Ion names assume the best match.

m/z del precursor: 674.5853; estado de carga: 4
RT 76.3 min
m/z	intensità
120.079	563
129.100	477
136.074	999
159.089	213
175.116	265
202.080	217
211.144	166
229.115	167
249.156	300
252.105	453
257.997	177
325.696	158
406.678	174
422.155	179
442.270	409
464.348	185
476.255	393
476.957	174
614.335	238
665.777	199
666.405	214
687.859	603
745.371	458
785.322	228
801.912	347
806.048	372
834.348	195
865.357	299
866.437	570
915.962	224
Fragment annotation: 175.116 = y1, 476.255 = y8^2+, 614.335 = y10^2+, 687.859 = y11^2+, 745.371 = y12^2+, 801.912 = y13^2+, 866.437 = y14^2+, 915.962 = y15^2+, 202.080 = b2, 422.155 = b4, 865.357 = b8, 229.115 = internal VE, 120.079 = imm. F, 136.074 = imm. Y
Best candidate: NSGYSEQVVELDFLYPSEGIHRR
Confidence: strong, 90%
Modified residues: none
Calculated monoisotopic mass: 2694.3038 Da
Precursor mass error: +3.1 ppm
Bonds covered: 10 of 22
Precursor neutral mass: 2694.312 Da

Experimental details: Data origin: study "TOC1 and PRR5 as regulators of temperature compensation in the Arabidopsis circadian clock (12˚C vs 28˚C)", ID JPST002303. The biological source of the sample is Arabidopsis thaliana. Digest: trypsin. Acquisition: HCD on Orbitrap Exploris 480.